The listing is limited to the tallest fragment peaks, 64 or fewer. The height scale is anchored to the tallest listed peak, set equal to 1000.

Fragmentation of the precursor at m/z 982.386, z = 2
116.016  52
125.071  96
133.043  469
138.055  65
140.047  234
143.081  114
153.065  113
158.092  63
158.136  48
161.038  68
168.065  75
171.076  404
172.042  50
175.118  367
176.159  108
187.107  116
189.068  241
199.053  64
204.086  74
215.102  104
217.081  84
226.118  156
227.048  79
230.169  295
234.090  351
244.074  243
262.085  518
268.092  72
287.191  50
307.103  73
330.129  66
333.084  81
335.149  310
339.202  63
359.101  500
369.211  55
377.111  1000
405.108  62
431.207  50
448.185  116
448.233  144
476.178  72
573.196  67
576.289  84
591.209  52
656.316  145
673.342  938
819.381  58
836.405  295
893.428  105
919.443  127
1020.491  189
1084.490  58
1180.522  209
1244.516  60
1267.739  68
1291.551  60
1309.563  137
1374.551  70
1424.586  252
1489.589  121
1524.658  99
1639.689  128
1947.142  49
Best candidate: C[+57.0215]TDVDEC[+57.0215]TM[+15.9949]YPQLC[+57.0215]R (confidence 99%)
Formula: C77H122N22O30S4 | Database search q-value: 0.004 | Protein match: Uncharacterized protein (NEMVEDRAFT_v1g224395, A7TA59) | Observed mass: 1962.757 Da | Stretches of unproven order: C1-T2, T8-M9
Interpreted peaks:
  133.043 a(1)
  158.092 y(1)-NH3
  175.118 y(1)
  187.107 internal DV-CO
  215.102 internal DV
  217.081 internal TD
  226.118 internal PQ
  234.090 a(2)
  244.074 b(2)-H2O
  262.085 b(2)
  330.129 internal DVD
  335.149 y(2)
  339.202 internal PQL
  359.101 b(3)-H2O
  377.111 b(3)
  405.108 internal DEC[+57.0215]
  431.207 y(3)-NH3
  448.185 a(4)
  448.233 y(3)
  476.178 b(4)
  573.196 b(5)-H2O
  576.289 y(4)
  591.209 b(5)
  656.316 y(5)-NH3
  673.342 y(5)
  819.381 y(6)-NH3
  836.405 y(6)
  919.443 y(7)-CH4SO
  1020.491 y(8)-CH4SO
  1084.490 y(8)
  1180.522 y(9)-CH4SO
  1244.516 y(9)
  1309.563 y(10)-CH4SO
  1424.586 y(11)-CH4SO

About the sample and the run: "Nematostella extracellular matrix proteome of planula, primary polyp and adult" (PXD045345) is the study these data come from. The analysed material came from Nematostella vectensis. Experimental condition: material: decellularized mesoglea (extracellular matrix). The proteins underwent trypsin digestion. Mass spectrometer used: Q Exactive.